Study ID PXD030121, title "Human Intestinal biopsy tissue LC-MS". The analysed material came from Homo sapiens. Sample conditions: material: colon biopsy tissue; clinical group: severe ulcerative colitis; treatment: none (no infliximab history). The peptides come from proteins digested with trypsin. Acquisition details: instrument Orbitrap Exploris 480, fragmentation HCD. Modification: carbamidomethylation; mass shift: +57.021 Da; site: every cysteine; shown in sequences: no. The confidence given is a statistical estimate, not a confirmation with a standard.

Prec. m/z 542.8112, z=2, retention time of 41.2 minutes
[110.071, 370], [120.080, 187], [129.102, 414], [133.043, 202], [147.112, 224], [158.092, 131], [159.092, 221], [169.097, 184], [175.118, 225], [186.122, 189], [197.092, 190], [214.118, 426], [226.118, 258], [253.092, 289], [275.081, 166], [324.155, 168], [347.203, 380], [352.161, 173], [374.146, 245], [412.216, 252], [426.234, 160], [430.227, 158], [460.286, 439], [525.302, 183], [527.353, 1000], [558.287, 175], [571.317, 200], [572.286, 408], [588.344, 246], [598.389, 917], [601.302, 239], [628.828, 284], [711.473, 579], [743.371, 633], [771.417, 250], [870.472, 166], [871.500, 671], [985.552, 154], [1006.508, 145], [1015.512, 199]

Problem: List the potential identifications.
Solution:
1. VNCLAPGLIK (0.99)

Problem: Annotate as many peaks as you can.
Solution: 129.102 y1-H2O | 133.043 C(cam) immonium | 147.112 y1 | 186.122 a2 | 197.092 b2-NH3 | 214.118 b2 | 226.118 internal APG | 374.146 b3 | 527.353 y5 | 598.389 y6 | 711.473 y7 | 871.500 y8 | 985.552 y9
Likely interfering peptide: DHVYLQLHHLPPEQLATR [z=4] - 175.118 y1 | 253.092 b2 | 347.203 y3 | 352.161 b3 | 460.286 y4 | 588.344 y5 | 1006.508 b8